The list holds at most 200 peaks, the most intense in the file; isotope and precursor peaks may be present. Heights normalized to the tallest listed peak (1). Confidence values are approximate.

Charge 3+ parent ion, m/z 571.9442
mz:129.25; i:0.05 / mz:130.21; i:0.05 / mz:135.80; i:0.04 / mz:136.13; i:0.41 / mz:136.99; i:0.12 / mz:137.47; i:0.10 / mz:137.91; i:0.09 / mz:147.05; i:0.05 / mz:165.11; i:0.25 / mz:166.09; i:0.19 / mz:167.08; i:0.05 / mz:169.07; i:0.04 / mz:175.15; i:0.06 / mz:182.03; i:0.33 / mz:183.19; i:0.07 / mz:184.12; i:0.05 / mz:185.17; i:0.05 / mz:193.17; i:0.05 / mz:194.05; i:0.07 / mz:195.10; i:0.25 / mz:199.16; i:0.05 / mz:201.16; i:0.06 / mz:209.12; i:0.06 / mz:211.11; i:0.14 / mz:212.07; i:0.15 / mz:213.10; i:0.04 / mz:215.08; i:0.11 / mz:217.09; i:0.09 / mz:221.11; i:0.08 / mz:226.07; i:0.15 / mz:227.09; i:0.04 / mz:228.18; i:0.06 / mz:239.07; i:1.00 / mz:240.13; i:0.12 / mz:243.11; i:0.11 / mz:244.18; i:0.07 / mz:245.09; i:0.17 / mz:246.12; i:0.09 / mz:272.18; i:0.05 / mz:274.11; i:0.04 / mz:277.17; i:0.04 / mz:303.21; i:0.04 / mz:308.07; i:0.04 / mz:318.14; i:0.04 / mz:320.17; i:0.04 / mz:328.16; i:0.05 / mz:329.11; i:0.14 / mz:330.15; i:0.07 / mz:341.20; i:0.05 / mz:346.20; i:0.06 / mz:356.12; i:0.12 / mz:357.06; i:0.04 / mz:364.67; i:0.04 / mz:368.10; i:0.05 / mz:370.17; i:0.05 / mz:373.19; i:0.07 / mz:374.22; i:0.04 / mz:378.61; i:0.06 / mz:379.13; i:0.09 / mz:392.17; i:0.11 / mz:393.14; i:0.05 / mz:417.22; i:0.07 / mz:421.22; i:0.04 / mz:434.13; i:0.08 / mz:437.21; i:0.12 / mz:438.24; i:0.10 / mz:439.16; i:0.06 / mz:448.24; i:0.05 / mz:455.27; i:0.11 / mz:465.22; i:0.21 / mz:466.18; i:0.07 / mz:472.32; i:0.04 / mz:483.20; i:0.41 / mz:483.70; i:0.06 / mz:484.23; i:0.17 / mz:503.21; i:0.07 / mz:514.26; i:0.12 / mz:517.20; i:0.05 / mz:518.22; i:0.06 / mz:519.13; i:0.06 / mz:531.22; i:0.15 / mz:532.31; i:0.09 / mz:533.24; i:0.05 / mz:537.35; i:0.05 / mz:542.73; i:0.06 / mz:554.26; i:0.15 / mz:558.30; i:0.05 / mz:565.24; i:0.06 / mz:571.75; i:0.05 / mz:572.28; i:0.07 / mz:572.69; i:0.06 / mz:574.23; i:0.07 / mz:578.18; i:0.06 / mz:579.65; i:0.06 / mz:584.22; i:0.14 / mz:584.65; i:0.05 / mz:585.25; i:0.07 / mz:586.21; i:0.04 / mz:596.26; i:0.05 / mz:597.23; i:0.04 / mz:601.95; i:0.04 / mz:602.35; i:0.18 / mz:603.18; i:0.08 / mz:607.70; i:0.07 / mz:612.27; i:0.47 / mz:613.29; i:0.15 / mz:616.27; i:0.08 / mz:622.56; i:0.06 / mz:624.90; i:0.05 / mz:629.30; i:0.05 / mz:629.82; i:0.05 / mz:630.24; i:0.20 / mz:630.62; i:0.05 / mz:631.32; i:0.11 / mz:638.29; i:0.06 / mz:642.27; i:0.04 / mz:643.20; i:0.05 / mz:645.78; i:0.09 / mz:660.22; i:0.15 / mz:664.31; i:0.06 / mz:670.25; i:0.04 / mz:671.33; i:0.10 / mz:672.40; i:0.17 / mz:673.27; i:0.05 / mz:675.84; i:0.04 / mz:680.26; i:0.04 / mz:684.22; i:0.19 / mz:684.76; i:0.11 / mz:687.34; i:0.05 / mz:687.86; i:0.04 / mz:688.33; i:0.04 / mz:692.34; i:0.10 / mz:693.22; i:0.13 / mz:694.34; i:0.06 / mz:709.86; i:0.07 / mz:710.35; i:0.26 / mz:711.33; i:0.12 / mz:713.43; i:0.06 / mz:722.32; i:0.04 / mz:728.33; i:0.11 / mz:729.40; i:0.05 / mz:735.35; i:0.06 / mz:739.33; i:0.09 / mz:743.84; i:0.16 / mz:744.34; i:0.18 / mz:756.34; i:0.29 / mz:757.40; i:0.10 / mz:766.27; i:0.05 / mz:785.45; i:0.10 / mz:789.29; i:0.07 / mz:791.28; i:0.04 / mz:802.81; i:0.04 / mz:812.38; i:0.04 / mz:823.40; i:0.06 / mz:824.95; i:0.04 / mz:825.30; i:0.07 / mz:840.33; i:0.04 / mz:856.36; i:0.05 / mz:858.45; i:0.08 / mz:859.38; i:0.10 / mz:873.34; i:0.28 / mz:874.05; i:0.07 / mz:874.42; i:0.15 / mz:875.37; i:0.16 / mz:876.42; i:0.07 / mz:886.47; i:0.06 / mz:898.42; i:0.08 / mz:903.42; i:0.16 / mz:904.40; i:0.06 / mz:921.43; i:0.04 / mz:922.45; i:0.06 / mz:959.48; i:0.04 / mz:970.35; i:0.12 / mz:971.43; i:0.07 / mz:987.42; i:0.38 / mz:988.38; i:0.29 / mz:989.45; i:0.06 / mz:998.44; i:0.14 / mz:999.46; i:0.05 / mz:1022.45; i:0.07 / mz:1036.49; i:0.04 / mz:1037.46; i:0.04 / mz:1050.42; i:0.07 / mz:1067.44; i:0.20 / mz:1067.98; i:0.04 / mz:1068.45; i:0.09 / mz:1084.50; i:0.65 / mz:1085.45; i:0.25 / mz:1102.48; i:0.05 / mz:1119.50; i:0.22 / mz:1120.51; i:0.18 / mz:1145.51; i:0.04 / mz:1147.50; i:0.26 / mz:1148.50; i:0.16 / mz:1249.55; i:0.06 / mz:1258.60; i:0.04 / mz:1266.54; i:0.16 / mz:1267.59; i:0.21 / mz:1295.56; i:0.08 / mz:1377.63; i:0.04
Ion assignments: 182.03: y1, 329.11: y2, 554.26: y4, 710.35: y5, 873.34: y6, 437.21: y6 2+, 987.42: y7, 1084.50: y8, 542.73: y8 2+, 616.27: y9 2+, 239.07: b2, 483.20: b4, 630.24: b5, 692.34: y5-H2O, 1067.44: y8-NH3, 221.11: b2-H2O, 318.14: b3-H2O, 465.22: b4-H2O, 612.27: b5-H2O, 211.11: a2, 693.22: b11 2+ or y5-NH3, 136.13: immonium Y, 466.18: b4-H2O 13C, 613.29: b5-H2O 13C, 711.33: y5 13C, 988.38: y7 13C, 1085.45: y8 13C
Proposed peptides:
  HTPFFPNYRPQFY - 0.99
Theoretical neutral mass: 1712.8100 Da; Intensity explained: 32%; Cleavages seen: 9 of 12; Source protein: Elongation factor Tu (tuf, Q118Z2); Residues: 330-342; Organism: Trichodesmium erythraeum; Termini: one end was not made by the enzyme

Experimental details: This sample is of Trichodesmium erythraeum IMS101 origin. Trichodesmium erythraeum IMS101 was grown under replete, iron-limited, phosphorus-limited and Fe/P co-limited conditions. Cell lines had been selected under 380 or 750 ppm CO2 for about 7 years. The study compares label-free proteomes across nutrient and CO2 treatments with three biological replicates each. Conditions of this sample: strain: IMS101. Proteins were subjected to digestion with trypsin. What were the spectra measured on? Orbitrap Fusion. MS2 resolution: low (0.5 m/z tolerance).